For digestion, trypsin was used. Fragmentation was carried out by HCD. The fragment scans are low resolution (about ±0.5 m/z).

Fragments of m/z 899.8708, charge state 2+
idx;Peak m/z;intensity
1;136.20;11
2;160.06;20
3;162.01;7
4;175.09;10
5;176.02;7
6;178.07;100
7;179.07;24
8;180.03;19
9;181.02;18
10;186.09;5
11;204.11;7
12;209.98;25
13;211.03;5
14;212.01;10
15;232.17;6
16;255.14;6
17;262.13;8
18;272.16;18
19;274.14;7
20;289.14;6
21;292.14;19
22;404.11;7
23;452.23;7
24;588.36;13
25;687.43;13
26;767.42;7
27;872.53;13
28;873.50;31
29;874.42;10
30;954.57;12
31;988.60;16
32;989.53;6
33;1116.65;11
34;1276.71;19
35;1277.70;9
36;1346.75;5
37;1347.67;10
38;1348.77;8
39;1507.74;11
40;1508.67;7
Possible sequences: {"YQC[Carbamidomethyl]AC[Carbamidomethyl]QDGQ[Deamidated]VGC[Carbamidomethyl]VPR": 0.90, "YQC[Carbamidomethyl]AC[Carbamidomethyl]Q[Deamidated]DGQVGC[Carbamidomethyl]VPR": 0.05}
The doubt is over which residue is modified.
PTMs: carbamidomethylation on C3, carbamidomethylation on C5, deamidation on Q9 and carbamidomethylation on C12; Theoretical neutral mass: 1797.7233 Da; Precursor mass error: +2.1 ppm; Share of listed intensity explained: 42%; Neutral mass: 1797.727 Da; Residues the ladder does not order: Y1-Q2, G8-Q9, G11-V13
Peak identities for the leading candidate:
175.09 y1
272.16 y2
588.36 y5
687.43 y6
873.50 y8
988.60 y9
1116.65 y10
1276.71 y11
1347.67 y12
1507.74 y13
292.14 b2
452.23 b3
255.14 y2-NH3
274.14 b2-H2O
874.42 y8 13C
989.53 y9 13C
1277.70 y11 13C
1348.77 y12 13C
1508.67 y13 13C